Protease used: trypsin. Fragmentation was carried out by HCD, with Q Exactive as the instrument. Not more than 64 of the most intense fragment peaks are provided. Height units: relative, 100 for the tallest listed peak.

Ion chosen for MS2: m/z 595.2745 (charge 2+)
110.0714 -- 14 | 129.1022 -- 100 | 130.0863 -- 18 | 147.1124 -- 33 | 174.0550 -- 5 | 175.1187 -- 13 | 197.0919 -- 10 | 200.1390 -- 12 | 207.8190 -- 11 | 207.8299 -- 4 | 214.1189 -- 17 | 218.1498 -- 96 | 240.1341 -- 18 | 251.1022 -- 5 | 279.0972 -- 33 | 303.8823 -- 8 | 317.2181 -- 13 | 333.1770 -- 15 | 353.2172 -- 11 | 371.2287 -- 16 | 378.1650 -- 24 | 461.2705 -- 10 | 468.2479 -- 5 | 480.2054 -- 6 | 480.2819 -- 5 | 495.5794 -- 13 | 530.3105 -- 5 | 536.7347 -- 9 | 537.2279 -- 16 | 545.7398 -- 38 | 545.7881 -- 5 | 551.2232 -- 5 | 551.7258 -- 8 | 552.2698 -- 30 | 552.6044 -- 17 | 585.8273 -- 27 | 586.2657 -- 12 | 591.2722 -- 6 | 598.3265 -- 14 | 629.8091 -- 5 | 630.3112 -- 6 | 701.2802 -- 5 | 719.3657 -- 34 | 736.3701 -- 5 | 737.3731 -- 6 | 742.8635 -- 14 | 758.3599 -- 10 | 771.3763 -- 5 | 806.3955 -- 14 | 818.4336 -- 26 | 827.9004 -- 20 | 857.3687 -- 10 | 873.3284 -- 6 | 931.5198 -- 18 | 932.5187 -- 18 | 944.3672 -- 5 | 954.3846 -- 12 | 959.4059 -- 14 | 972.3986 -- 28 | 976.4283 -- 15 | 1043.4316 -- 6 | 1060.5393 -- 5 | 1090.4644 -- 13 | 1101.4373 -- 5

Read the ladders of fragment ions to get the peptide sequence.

The precursor, m/z 595.2745 with charge state 2+, has neutral mass 1188.534 Da.

Take water plus a proton (19.018) as the start and read the y series from the C-terminus:
y1 147.1124: +128.0946 = K
y2 218.1498: +71.0374 = A
y3 333.1770: +115.0272 = D
y4 461.2705: +128.0935 = K
y5 598.3265: +137.0560 = H
y6 758.3599: +160.0334 = C(+57.02)
y(n) 976.4283: +218.0684 = perhaps A + M(+15.99), or M + S (order unknown)
y(n) 1090.4644: +114.0361 = N
Last y ion to MH+: 99.08 = V

b ions: N-terminus first, starting mass one proton (1.007):
b2 214.1189: +213.1116 = perhaps G + R, or N + V (order unknown)
b(n) 857.3687: +643.2498 = an unread stretch
b(n) 972.3986: +115.0299 = D
b(n) 1043.4316: +71.0330 = A
Whole peptide (MH+, less water) minus the last b ion: 128.10 = K

From these steps alone: VN<218.0684>C[+57.0215]HKDAK.

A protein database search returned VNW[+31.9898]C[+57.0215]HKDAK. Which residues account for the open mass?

W[+31.9898] accounts for the 218.0684 gap (calc. 218.069).
The whole peptide comes to 1188.535 Da, against 1188.534 measured.

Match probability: 90%
Peak labels:
imm. H 110.0714
y1-18 129.1022
y1-17 130.0863
y1 147.1124
b2-17 197.0919
y2-18 200.1390
b2 214.1189
y2 218.1498
y3 333.1770
y4 461.2705
y7-17^2 480.2054
y8-18^2 536.7347
y8-17^2 537.2279
y8^2 545.7398
precursor-18^2 586.2657
y5 598.3265
y6 758.3599
b6 857.3687
b7-18 954.3846
y7-17 959.4059
b7 972.3986
y7 976.4283
b8 1043.4316
y8 1090.4644